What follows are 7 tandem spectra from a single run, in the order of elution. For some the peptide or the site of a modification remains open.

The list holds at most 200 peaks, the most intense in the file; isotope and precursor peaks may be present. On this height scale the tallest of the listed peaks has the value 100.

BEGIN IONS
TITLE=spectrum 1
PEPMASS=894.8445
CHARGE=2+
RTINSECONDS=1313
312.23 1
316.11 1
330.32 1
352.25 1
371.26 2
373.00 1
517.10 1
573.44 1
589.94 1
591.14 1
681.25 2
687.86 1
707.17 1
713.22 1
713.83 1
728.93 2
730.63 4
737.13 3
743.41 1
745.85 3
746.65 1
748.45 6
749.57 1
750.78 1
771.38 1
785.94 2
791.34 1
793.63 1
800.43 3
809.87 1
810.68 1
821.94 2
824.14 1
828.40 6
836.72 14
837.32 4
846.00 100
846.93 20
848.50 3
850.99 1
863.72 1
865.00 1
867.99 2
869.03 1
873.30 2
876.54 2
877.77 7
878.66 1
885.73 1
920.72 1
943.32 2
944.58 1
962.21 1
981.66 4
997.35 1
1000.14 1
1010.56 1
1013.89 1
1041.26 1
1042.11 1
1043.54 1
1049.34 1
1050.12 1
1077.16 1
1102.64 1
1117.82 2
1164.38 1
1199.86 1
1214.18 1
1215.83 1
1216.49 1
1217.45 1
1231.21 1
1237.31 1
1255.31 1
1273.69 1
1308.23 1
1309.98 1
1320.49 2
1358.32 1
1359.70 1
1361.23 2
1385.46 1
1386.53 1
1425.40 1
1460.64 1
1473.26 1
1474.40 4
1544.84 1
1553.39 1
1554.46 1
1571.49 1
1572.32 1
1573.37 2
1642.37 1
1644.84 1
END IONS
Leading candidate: AEEGGES[Phospho]EGDASEKDAK [good]; alternatively AEEGGESEGDAS[Phospho]EKDAK [speculative]
The site of the modification is ambiguous.
Molecular formula: C66H106N19O37P | Neutral mass: 1787.674 Da
Peaks accounted for (first sequence):
y7 748.45
y15-H3PO4²⁺ 745.85
b9-H3PO4 828.40
b10-H3PO4 943.32
b15-H3PO4²⁺ 737.13
prec-H3PO4²⁺ 846.00
y7 13C 749.57

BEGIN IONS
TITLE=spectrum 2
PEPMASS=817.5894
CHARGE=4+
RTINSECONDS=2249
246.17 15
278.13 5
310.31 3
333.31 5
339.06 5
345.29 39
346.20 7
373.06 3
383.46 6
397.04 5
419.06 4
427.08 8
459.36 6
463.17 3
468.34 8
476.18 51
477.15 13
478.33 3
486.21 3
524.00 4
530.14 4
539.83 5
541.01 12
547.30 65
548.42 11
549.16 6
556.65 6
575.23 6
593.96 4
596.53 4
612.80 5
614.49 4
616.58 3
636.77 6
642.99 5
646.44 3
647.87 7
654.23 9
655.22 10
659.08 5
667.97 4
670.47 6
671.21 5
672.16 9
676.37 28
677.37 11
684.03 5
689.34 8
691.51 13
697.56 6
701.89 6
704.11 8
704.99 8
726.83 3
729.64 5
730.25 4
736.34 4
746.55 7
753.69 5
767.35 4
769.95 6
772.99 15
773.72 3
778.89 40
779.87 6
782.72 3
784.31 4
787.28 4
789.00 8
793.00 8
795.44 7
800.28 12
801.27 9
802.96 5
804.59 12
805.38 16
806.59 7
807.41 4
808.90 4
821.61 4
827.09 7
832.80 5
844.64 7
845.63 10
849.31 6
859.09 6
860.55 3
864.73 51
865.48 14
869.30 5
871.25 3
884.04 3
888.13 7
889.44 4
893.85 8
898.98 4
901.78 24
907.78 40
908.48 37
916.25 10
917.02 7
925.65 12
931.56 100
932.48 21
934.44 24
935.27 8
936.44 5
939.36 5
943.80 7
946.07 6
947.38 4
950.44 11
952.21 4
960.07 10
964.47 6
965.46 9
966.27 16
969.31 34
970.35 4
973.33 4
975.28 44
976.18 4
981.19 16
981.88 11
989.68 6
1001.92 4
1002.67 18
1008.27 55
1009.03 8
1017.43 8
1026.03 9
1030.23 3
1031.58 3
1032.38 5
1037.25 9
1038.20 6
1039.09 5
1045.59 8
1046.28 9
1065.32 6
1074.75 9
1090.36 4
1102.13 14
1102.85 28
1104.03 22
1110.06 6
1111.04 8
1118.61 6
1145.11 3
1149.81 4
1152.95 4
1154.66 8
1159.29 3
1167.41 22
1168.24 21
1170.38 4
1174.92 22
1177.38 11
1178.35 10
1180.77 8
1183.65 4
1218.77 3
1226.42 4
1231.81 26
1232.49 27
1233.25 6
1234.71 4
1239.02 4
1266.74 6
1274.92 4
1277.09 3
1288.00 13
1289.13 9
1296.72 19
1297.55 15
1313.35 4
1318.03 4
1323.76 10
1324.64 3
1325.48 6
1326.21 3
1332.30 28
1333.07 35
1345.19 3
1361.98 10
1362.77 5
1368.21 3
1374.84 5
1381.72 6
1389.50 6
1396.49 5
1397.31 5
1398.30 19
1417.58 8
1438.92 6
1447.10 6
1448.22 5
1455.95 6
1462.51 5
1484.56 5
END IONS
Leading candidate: LMKPPS[Phospho]PEHQS[Phospho]PDTQQEGGEEEEAMVAR [fair]; alternatively LMKPPSPEHQS[Phospho]PDT[Phospho]QQEGGEEEEAMVAR [speculative]
The site of the modification is ambiguous.
Neutral mass: 3266.328 Da
Peaks accounted for (first sequence):
y2 246.17
y3 345.29
y4 476.18
y5 547.30
y6 676.37
y7 805.38
y8 934.44
y11 1177.38
y20²⁺ 1154.66
y22³⁺ 845.63
b16²⁺ 981.88
b18²⁺ 1074.75
b19²⁺ 1102.85
b20²⁺ 1167.41
b20³⁺ 778.89
b22²⁺ 1296.72
b22³⁺ 864.73
b23³⁺ 907.78
b24³⁺ 931.56
b25³⁺ 975.28
b26³⁺ 1008.27
y13-NH3 1417.58
b14-H3PO4²⁺ 804.59
b15-H2O²⁺ 908.48
b20-H3PO4²⁺ 1118.61
y4 13C 477.15
y5 13C 548.42
y6 13C 677.37
y8 13C 935.27
y11 13C 1178.35

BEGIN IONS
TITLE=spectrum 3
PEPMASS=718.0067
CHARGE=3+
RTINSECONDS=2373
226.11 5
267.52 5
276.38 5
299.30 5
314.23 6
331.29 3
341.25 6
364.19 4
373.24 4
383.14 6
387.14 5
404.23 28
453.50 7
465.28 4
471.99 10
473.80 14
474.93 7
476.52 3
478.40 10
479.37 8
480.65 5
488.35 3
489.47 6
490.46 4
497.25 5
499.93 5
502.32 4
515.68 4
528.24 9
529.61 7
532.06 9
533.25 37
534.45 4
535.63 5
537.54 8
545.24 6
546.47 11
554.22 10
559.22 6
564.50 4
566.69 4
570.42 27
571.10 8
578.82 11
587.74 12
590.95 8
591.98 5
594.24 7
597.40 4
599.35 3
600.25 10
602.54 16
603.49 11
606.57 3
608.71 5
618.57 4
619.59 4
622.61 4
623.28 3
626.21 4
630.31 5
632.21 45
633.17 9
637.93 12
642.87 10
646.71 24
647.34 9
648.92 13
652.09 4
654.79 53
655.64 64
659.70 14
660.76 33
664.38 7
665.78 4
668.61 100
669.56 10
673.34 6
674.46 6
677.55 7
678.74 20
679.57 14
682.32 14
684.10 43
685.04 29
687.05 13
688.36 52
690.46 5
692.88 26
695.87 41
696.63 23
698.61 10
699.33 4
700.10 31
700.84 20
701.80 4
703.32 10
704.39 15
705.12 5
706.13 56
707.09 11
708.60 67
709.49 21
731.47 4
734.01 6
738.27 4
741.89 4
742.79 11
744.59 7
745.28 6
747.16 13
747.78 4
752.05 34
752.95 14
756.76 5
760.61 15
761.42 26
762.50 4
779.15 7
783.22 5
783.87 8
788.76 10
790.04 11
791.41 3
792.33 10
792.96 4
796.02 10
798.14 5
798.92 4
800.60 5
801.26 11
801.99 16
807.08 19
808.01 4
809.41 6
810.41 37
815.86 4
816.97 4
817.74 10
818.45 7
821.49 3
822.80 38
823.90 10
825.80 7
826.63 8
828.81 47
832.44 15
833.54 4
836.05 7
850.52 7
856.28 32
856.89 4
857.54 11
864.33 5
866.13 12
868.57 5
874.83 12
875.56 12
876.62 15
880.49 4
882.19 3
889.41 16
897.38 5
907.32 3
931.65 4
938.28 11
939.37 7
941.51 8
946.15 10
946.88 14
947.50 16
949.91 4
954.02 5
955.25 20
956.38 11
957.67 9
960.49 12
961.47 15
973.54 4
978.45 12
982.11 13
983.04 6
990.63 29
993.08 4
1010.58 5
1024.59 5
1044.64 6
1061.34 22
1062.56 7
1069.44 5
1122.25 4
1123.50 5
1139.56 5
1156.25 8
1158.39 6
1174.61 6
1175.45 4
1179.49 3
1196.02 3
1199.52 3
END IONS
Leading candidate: ATSPKS[Phospho]PSAALNDSLVEC[Carbamidomethyl]PK [fair]; alternatively ATS[Phospho]PKSPSAALNDSLVEC[Carbamidomethyl]PK [speculative]; alternatively ATSPKSPS[Phospho]AALNDSLVEC[Carbamidomethyl]PK [speculative]
The site of the modification is ambiguous.
Neutral mass: 2150.998 Da
Peaks accounted for (first sequence):
y3 404.23
y4 533.25
y5 632.21
y7 832.44
y8 947.50
y9 1061.34
y10 1174.61
y10²⁺ 587.74
y18²⁺ 990.63
b9 907.32
b10 978.45
b11²⁺ 546.47
b14²⁺ 704.39
b16²⁺ 810.41
b17²⁺ 874.83
b9-H3PO4 809.41
b10-H3PO4 880.49
b14-H3PO4²⁺ 655.64
b15-H2O²⁺ 752.05
b6-H3PO4 or b12-H3PO4²⁺ 554.22
b13²⁺ or y18³⁺ 660.76
b9-H2O or y16-H2O²⁺ 889.41
y4 13C 534.45
y5 13C 633.17
y7 13C 833.54
y10 13C 1175.45

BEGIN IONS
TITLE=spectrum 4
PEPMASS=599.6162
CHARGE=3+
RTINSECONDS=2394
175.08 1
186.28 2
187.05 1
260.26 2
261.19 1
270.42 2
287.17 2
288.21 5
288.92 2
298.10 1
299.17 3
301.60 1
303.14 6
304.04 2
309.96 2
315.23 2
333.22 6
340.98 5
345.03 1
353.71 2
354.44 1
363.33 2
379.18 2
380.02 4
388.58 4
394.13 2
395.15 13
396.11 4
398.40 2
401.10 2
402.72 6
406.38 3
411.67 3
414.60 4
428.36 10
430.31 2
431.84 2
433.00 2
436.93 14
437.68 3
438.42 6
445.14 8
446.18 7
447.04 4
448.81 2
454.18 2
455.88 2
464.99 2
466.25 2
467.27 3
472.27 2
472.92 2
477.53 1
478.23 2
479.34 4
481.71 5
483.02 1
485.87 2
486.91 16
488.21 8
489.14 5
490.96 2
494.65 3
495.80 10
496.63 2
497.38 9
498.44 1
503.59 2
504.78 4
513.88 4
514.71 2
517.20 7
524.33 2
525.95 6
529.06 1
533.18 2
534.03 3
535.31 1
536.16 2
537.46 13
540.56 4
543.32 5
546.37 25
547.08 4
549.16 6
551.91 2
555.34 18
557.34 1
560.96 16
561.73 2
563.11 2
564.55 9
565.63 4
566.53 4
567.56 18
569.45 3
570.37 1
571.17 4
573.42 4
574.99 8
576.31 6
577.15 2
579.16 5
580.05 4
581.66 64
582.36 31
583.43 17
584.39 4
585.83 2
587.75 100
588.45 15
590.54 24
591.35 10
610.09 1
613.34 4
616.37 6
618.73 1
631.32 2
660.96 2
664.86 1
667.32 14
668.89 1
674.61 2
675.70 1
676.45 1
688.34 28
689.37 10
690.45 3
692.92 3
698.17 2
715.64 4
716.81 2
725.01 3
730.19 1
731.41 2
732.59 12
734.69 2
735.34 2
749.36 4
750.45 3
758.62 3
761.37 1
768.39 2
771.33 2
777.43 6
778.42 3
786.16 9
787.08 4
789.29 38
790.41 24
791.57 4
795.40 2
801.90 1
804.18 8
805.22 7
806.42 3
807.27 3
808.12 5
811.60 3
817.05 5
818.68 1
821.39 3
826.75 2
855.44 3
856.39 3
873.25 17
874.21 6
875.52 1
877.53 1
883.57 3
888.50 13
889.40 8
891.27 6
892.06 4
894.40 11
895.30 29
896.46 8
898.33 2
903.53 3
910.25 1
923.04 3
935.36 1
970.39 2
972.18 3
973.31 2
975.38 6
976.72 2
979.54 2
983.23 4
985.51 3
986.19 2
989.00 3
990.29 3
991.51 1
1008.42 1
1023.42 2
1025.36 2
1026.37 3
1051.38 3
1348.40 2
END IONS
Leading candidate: ENARS[Phospho]PSSVTGNALWK [good]
Molecular formula: C73H118N23O28P | Neutral mass: 1795.827 Da
Peaks accounted for:
y2 333.22
y4 517.20
y5 631.32
y6 688.34
y7 789.29
y7²⁺ 395.15
y8 888.50
y9²⁺ 488.21
b10²⁺ 555.34
y3-H2O 428.36
b7-H2O 804.18
b8-H3PO4²⁺ 406.38
b9-H2O²⁺ 495.80
b10-H2O²⁺ 546.37
b11-H2O²⁺ 574.99
b13-H2O²⁺ 667.32
y6 13C 689.37
y7 13C 790.41
y8 13C 889.40

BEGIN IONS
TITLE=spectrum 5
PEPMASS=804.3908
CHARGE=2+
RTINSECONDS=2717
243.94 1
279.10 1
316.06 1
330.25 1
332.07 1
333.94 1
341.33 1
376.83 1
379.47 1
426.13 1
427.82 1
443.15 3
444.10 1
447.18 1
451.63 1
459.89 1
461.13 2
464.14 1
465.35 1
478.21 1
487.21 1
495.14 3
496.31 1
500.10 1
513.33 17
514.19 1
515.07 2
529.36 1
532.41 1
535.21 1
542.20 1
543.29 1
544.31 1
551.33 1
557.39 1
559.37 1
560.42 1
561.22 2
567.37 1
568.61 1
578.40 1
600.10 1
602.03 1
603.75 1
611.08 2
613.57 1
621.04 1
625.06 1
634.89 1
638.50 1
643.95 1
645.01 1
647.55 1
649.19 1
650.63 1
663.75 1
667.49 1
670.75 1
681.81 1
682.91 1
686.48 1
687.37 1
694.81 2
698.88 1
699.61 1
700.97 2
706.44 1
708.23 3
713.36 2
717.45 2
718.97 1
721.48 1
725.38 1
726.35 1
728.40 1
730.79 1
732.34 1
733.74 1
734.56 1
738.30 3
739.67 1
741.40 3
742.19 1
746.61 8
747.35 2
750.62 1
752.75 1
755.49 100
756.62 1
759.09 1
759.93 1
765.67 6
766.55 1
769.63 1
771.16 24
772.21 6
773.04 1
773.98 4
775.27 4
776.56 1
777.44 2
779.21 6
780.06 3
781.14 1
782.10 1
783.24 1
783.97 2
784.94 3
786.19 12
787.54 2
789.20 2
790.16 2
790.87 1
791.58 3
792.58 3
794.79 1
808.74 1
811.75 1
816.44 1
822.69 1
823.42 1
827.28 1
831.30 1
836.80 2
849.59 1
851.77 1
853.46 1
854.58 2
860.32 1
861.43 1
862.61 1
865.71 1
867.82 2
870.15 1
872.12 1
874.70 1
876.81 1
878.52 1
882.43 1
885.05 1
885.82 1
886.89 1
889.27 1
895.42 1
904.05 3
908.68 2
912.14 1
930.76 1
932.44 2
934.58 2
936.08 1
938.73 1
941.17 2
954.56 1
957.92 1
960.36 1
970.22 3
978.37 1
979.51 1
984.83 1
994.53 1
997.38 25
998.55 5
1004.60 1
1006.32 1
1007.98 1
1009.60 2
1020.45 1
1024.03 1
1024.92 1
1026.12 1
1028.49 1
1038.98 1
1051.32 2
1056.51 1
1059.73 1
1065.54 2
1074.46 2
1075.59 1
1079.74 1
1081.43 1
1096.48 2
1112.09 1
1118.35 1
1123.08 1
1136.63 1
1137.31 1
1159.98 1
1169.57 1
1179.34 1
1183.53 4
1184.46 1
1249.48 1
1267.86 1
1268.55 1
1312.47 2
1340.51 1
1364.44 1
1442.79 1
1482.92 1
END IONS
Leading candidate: S[Phospho]KESVPDFPLSPPK [good]
Molecular formula: C70H111N16O25P | Neutral mass: 1606.767 Da
Peaks accounted for:
y9 997.38
y11 1183.53
b5 611.08
b6 708.23
b8 970.22
b4-NH3 495.14
b5-H3PO4 513.33
prec-H3PO4²⁺ 755.49
b4-NH3 13C 496.31
b5-H3PO4 13C 514.19
y9 13C 998.55
y11 13C 1184.46

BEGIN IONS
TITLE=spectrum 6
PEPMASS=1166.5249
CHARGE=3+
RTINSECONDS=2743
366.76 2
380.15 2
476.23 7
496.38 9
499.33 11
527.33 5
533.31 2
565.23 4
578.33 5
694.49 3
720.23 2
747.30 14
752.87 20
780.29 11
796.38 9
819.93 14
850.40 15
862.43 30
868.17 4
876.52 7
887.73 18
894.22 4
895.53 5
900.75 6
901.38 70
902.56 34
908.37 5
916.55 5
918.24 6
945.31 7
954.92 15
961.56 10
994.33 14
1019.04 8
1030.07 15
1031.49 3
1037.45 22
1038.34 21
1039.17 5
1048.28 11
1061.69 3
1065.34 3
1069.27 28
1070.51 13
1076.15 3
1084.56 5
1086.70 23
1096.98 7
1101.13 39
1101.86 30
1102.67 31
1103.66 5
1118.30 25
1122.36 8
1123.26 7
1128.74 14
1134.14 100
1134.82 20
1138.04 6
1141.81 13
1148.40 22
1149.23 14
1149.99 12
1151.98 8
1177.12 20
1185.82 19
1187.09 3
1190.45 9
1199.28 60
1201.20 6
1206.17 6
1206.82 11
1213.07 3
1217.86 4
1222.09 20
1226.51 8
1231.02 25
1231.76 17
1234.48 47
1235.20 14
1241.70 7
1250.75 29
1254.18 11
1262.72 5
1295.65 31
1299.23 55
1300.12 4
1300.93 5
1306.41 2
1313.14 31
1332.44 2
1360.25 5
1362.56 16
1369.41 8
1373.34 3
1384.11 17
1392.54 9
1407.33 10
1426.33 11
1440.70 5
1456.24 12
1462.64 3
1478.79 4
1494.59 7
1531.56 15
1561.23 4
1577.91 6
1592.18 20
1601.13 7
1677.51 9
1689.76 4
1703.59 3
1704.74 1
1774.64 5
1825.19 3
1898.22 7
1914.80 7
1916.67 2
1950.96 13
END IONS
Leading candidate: [Gln->pyro-Glu]-QGHPSTGEMEPATGVQLAGS[Phospho]GELVAEPGPSSTEAR [good]
Molecular formula: C142H226N41O58PS | Neutral mass: 3496.553 Da
Peaks accounted for:
y4 476.23
y7 747.30
y9 901.38
y17²⁺ 862.43
y19²⁺ 954.92
y25²⁺ 1231.02
y26²⁺ 1295.65
b9 908.37
b10 1037.45
b13 1306.41
b17 1703.59
b18 1774.64
b18²⁺ 887.73
b19²⁺ 916.55
b24²⁺ 1199.28
b25²⁺ 1234.48
b26²⁺ 1299.23
y25-H2O²⁺ 1222.09
b25-H3PO4²⁺ 1185.82
b33-H3PO4²⁺ 1577.91
prec-H3PO4³⁺ 1134.14
y9 13C 902.56
b17 13C 1704.74

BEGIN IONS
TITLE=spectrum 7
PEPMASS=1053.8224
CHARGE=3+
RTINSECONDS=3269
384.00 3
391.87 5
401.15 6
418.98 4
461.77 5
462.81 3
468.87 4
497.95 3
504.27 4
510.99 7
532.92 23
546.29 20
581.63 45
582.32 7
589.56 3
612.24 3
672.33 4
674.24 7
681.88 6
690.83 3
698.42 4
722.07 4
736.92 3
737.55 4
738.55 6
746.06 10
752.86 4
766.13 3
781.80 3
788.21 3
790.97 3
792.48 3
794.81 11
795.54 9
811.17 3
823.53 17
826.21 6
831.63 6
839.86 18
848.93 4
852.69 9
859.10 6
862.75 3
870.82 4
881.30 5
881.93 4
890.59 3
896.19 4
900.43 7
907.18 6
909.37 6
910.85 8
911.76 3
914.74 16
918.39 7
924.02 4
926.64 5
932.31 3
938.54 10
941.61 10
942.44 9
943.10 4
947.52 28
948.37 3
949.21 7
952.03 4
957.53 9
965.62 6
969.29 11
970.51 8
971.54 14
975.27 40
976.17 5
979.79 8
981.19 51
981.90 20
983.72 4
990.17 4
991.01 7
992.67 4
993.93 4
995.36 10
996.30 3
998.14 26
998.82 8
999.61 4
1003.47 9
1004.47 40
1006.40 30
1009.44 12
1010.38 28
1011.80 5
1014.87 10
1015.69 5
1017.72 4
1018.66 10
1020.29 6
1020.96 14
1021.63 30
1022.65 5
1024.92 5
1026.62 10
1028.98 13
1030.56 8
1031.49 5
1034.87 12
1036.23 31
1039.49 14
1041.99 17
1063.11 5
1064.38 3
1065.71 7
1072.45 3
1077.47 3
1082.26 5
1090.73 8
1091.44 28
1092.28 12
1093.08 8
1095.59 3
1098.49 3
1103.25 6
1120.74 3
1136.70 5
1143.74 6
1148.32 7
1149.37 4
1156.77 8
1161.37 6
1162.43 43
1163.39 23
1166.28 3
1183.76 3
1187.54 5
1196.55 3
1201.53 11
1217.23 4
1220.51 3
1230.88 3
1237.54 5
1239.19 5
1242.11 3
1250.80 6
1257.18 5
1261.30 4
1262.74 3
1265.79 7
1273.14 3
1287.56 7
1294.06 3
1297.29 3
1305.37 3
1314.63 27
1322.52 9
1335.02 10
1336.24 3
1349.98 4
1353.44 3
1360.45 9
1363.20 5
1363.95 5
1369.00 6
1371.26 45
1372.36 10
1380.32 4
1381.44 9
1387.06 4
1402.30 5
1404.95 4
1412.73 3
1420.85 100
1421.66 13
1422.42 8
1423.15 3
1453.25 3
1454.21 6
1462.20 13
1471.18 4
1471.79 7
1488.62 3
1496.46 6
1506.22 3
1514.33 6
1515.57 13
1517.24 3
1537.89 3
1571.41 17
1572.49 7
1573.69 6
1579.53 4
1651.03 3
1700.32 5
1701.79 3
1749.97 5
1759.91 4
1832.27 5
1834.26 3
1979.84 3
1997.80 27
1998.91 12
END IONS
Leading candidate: RPS[Phospho]HEGYLAAPSLEGPGPDGDGQMQLVTSL [good]; alternatively RPSHEGY[Phospho]LAAPSLEGPGPDGDGQMQLVTSL [speculative]
The site of the modification is ambiguous.
Molecular formula: C132H208N37O49PS | Neutral mass: 3158.445 Da
Peaks accounted for (first sequence):
y13 1360.45
y20 1997.80
b7 907.18
b8 1020.29
b9²⁺ 546.29
b10 1162.43
b14²⁺ 794.81
b15²⁺ 823.53
b19²⁺ 1006.40
b20²⁺ 1034.87
b25²⁺ 1314.63
b26²⁺ 1371.26
b27²⁺ 1420.85
b27³⁺ 947.52
b28³⁺ 981.19
b29³⁺ 1010.38
b8-NH3 1003.47
b10-H3PO4 1064.38
b10-H3PO4²⁺ 532.92
b14-H3PO4²⁺ 746.06
b17-H3PO4 1701.79
b19-H3PO4²⁺ 957.53
b24-H3PO4²⁺ 1201.53
b26-H3PO4²⁺ 1322.52
b28-H2O²⁺ 1462.20
y10 or b9 1091.44
y16 or b14-NH3 1571.41
prec-H3PO4³⁺ 1021.63
b10 13C 1163.39
y20 13C 1998.91

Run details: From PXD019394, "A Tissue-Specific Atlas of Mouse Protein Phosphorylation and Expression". Species: Mus musculus. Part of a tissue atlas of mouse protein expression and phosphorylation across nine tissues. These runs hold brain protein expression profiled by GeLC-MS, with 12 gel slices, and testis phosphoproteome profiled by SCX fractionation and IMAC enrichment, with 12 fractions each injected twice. Tissue protein extracts separated by SDS-PAGE (65 µg), gel slices digested in-gel with trypsin; phosphopeptides enriched by SCX fractionation and IMAC; LC-MS/MS on LTQ-Velos-Orbitrap. Experimental condition: run type: fraction series; material: testis; extract: phosphopeptides, SCX-IMAC enrichment; fraction: 8. Protease for the digest: trypsin. Fragmentation technique: CID. Fragment masses are of low resolution, good to about 0.5 m/z.